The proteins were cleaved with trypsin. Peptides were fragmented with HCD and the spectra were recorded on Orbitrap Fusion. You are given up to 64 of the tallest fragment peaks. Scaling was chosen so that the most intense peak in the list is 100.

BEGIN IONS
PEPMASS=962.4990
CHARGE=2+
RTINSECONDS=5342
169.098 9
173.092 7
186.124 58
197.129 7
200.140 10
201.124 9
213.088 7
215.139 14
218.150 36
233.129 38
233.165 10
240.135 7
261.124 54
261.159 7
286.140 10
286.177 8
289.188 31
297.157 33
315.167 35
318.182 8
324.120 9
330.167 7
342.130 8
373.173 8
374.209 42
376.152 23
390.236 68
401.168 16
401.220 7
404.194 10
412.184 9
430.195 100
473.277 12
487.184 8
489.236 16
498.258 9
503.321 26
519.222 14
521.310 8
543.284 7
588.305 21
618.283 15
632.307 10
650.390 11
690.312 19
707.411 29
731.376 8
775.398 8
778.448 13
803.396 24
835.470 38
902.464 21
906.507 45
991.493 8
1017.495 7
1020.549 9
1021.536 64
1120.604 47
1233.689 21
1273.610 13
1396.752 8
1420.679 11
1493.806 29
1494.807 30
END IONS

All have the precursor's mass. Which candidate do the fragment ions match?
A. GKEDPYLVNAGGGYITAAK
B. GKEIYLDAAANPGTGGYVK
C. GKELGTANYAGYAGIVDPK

A, sequence GKEDPYLVNAGGGYITAAK.

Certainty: 99%
Assignments: 169.098 -> b2-NH3+, 186.124 -> b2+, 200.140 -> y2-H2O+, 201.124 -> y2-NH3+, 218.150 -> y2+, 286.177 -> internal ITA, 289.188 -> y3+, 297.157 -> b3-H2O+, 315.167 -> b3+, 324.120 -> internal EDP-H2O, 342.130 -> internal EDP, 373.173 -> internal KED, 374.209 -> internal PYL, 376.152 -> internal DPY, 390.236 -> y4+, 412.184 -> b4-H2O+, 430.195 -> b4+, 473.277 -> internal PYLV, 489.236 -> internal DPYL, 503.321 -> y5+, 690.312 -> b6+, 775.398 -> a7+, 803.396 -> b7+, 902.464 -> b8+, 1494.807 -> y15+